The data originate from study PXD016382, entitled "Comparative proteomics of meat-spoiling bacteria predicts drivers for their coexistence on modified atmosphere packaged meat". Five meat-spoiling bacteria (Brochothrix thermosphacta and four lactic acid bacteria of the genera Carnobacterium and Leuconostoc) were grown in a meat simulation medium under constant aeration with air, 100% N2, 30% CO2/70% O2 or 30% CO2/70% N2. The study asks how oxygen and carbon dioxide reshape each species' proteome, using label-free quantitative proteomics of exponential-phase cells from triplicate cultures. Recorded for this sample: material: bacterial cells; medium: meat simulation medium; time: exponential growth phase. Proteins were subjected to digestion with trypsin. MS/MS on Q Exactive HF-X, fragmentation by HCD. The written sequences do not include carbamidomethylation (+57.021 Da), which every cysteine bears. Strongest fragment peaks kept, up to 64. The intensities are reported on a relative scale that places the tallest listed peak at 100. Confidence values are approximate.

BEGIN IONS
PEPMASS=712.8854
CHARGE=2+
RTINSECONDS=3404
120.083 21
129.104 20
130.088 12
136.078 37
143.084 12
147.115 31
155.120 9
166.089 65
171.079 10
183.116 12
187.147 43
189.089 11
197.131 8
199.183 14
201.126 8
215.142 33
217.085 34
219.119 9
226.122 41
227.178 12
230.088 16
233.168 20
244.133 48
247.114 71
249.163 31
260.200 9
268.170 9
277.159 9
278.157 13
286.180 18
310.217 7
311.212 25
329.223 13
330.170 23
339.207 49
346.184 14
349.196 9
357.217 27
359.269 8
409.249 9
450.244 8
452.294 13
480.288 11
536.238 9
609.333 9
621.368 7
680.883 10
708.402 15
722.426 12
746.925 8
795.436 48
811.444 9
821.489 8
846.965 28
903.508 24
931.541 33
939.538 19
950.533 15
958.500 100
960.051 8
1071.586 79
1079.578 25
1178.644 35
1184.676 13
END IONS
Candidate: VM[Oxidation]VEEVLEAYVK (probable, 90%)
Elemental formula: C64H105N13O21S | Calculated monoisotopic mass: 1423.7269 Da | Bond coverage: 8 of 11 | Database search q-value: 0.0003 | Taxon: Carnobacterium divergens | Observed mass: 1423.756 Da
Identified fragments: y1 (147.115) | y3 (409.249) | y4 (480.288) | y5 (609.333) | y7 (821.489) | y8 (950.533) | y9 (1079.578) | y10 (1178.644) | b2 (247.114) | b3 (346.184) | y1-H2O (129.104) | y1-NH3 (130.088) | b2-CH4SO (183.116) | a2 (219.119) | prec-CH4SO++ (680.883) | Imm-Y (136.078)